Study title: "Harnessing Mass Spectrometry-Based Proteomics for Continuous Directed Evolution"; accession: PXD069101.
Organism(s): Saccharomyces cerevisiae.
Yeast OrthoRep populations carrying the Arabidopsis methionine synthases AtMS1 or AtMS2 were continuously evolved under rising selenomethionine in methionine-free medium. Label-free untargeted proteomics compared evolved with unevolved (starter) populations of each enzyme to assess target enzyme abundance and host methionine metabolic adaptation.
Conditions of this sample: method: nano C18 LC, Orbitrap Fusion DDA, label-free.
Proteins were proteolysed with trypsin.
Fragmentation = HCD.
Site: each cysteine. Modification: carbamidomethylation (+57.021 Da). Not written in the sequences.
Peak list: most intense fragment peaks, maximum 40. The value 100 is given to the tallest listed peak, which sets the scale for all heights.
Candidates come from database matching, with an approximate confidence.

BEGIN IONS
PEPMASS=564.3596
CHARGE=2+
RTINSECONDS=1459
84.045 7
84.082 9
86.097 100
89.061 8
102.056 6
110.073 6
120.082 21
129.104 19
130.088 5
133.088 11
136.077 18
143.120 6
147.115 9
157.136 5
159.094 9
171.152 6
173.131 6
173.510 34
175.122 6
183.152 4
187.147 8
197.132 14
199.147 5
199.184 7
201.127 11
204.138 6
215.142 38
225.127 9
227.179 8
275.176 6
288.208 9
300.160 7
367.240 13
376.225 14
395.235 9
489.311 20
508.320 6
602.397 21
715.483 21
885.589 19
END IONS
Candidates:
1. ELGLLIITAGK (near certain)
Mods: none
Monoisotopic mass: 1126.6962 Da
Error: +7.5 ppm
Share of listed intensity explained: 63%
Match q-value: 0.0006
Taxon: Saccharomyces cerevisiae
Measured neutral mass: 1126.705 Da
Order not shown by the fragments: E1-L2
Fragment ions: y1 +K = 147.115, y2 +G = 204.138, y3 +A = 275.176, y4 +T = 376.225, y5 +I = 489.311, y6 +I = 602.397, y7 +L = 715.483, y9 +GL = 885.589, b3 +ELG = 300.160, y1-H2O = 129.104, y1-NH3 = 130.088, b2-H2O = 225.127, b4-H2O = 395.235, b5-H2O = 508.320, a1 = 102.056, a2 = 215.142, internal LL-CO = 199.184, internal LL = 227.179, Imm-E-H2O = 84.045, Imm-K-NH3 = 84.082, Imm-L/I = 86.097